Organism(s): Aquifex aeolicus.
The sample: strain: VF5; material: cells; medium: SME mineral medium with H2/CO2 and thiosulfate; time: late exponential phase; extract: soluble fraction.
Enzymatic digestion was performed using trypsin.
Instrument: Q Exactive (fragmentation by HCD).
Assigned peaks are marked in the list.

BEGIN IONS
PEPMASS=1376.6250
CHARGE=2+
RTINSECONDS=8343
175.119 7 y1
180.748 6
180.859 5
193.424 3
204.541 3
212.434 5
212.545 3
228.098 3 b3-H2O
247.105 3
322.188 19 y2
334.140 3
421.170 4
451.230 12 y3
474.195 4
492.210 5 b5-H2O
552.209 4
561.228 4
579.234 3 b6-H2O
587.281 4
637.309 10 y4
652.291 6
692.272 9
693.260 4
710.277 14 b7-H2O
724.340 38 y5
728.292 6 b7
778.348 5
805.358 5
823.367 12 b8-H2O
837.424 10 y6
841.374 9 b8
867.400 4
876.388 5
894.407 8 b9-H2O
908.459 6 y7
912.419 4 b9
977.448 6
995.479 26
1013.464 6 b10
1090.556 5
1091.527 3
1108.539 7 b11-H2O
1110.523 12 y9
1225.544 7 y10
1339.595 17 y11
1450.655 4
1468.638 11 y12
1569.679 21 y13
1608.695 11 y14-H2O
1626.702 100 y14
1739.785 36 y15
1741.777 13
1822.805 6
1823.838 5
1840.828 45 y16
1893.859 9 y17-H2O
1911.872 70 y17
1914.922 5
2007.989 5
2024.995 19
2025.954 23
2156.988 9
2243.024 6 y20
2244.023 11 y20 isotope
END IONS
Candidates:
#1 GTSYTSMIATLGTENDDSAISWEFR (99%)
Mods: none | Backbone bonds with an ion: 18 of 24 | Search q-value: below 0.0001 | Protein: Peptide maturation (pmbA, O67719) | Observed mass: 2751.235 Da | Order not fixed by the main ion series: G1-T5, S6-M7, D17-S18